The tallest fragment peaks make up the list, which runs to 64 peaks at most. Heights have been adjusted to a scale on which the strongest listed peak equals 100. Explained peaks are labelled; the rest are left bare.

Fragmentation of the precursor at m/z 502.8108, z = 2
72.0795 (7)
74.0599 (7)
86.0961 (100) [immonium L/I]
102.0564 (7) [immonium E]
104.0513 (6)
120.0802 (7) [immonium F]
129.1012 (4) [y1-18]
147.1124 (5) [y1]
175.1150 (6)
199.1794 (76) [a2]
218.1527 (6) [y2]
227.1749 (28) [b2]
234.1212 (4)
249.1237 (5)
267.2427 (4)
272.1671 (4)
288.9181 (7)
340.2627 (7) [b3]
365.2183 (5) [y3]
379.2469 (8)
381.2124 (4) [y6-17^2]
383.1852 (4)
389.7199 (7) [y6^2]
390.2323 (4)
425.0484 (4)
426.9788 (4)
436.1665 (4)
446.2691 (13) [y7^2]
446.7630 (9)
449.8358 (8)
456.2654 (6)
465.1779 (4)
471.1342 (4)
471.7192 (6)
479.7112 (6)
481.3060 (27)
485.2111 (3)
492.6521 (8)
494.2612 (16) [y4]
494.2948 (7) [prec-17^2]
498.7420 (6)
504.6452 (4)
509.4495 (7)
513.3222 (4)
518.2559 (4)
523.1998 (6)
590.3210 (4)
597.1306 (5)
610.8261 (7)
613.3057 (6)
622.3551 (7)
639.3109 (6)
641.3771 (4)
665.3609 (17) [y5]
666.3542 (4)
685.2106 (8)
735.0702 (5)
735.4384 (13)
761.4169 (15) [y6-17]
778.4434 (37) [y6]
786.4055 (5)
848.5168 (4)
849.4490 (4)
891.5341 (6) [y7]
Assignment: ILIK(+43.01)EFAK - fairly confident
Modifications: carbamylation on K4; Precursor error: +0.4 ppm; Intensity explained: 57%; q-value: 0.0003; From protein: Ferredoxin:NAD+ oxidoreductase (hcaD, I3R731); Protein positions: 44-51; Observed mass: 1003.607 Da; Order taken from the database: none

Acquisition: The sample was prepared from Haloferax mediterranei ATCC 33500. The study characterises the membrane proteome of the haloarchaeon Haloferax mediterranei grown anaerobically with nitrate (denitrifying conditions). Membranes were solubilised with Triton X-100 into micelles, which were enriched for denitrification enzymes by two anion-exchange chromatography steps, and the crude extract and eluates were analysed by LC-MS/MS. Experimental condition: strain: R-4 (ATCC 33500); material: membrane fraction (detergent micelles); genotype: wild type; treatment: anaerobic with 50 mM nitrate (denitrifying); time: 6 days anaerobic incubation; medium: 20% salt water with 0.5% yeast extract; extract: Triton X-100 solubilised membrane proteins; method: reversed-phase peptide LC, positive ESI QTOF, Auto MS/MS. The proteins were cleaved with trypsin. Peptide fragmentation: CID.